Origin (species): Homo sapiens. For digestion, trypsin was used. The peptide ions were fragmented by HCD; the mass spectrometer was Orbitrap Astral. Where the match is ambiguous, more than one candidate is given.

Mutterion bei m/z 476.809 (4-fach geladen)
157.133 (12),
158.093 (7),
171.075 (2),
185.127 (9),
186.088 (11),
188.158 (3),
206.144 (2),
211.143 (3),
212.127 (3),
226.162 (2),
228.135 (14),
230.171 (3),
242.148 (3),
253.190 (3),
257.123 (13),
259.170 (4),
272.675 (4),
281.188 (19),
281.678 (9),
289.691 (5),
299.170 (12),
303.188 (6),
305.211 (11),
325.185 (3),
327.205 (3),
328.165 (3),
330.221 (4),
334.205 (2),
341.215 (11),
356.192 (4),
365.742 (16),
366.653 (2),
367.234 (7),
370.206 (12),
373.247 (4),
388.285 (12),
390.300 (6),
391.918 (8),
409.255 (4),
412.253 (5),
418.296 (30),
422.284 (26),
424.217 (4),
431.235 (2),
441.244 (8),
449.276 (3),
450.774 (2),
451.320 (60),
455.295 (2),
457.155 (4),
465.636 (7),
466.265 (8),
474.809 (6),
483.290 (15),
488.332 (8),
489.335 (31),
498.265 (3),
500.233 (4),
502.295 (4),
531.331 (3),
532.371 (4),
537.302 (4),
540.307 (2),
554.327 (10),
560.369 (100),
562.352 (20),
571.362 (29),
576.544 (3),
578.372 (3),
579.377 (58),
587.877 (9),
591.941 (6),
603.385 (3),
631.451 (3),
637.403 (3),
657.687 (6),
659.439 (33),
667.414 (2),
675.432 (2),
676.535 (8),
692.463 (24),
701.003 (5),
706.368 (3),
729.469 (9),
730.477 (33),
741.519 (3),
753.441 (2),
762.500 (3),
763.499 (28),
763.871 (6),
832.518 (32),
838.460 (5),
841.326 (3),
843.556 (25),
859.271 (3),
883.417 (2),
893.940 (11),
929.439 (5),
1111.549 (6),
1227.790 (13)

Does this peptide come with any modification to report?
Yes, as follows: a TMTpro tag on the N-terminus and a TMTpro tag on K13.

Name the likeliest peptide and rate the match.
[+304.2071]-LAAVALINAAIQK[+304.2071] [99%]

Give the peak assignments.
[(451.320, "y1"), (226.162, "y1++"), (579.377, "y2"), (692.463, "y3"), (763.499, "y4"), (531.331, "y7++"), (587.877, "y8++"), (418.296, "b1"), (489.335, "b2"), (560.369, "b3"), (659.439, "b4"), (730.477, "b5"), (843.556, "b6"), (562.352, "y2-NH3"), (281.678, "y2-NH3++"), (675.432, "y3-NH3"), (409.255, "y5-NH3++"), (390.300, "a1"), (532.371, "a3"), (157.133, "internal AL-CO"), (158.093, "internal NA-CO"), (185.127, "internal AL"), (186.088, "internal NA"), (228.135, "internal IN"), (242.148, "internal IQ"), (257.123, "internal NAA"), (299.170, "internal INA"), (341.215, "internal LIN"), (370.206, "internal INAA"), (412.253, "internal ALIN"), (305.211, "cleaved tag")]

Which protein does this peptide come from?
Ras GTPase-activating-like protein IQGAP1 (IQGAP1, P46940), residues 389 to 401.